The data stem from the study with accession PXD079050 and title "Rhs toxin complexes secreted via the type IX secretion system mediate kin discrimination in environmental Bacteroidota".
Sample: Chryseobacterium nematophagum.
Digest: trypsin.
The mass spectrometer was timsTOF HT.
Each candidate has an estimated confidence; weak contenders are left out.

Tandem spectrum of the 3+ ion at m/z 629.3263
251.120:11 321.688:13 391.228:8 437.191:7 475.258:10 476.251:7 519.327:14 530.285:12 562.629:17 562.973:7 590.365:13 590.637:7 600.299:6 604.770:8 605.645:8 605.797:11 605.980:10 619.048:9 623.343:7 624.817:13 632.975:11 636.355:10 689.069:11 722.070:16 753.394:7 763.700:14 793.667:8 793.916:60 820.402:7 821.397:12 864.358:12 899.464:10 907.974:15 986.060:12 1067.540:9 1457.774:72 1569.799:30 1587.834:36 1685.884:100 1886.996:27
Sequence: AEVEGERVPVDDAKPFK 0.99
PTMs: none | Formula: C83H132N22O28 | Mass error: -0.6 ppm | Share of listed intensity explained: 54% | Backbone bonds with an ion: 8 of 16 | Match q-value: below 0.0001 | Protein: OsmC family peroxiredoxin (D1632_04230, A0A3M7LFE2) | Location: 71-87 | Neutral mass: 1884.957 Da | Order taken from the database: G5-E6, R7-D12, P15-K17
Peak assignments: 391.23 is y3, 519.33 is y4, 562.63 is y15³⁺, 590.37 is y5, 605.65 is y16³⁺, 605.98 is y16³⁺ isotope, 636.36 is y11²⁺, 793.92 is y14²⁺, 899.46 is y16-NH3²⁺, 907.97 is y16²⁺, 1457.77 is y13, 1569.80 is y14-NH3, 1685.88 is y15